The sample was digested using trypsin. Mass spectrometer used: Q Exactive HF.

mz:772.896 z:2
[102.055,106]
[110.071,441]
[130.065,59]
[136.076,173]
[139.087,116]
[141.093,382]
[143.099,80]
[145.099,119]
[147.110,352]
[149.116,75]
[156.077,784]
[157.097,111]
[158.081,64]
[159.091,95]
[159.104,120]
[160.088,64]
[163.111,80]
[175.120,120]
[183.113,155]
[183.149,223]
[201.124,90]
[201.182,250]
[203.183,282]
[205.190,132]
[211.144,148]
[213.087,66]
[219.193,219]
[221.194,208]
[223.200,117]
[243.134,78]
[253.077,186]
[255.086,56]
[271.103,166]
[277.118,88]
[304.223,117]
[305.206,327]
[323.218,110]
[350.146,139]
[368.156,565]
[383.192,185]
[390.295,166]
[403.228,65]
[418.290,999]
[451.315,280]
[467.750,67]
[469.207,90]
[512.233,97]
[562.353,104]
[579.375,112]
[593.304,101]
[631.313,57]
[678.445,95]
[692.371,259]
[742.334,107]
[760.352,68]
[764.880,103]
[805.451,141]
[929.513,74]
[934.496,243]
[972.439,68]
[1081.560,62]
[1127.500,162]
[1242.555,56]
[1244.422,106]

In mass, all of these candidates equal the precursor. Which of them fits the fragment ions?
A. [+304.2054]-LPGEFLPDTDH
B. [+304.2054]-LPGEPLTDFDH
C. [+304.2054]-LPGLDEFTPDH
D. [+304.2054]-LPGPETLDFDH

C, namely [+304.2054]-LPGLDEFTPDH.

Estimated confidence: near certain
Fragment annotation: 156.077 y1, 271.103 y2, 368.156 y3, 469.207 y4, 1127.500 y10, 418.290 b1, 929.513 b6, 350.146 y3-H2O, 390.295 a1, 383.192 PGLD internal, 512.233 PGLDE internal, 102.055 imm. E, 110.071 imm. H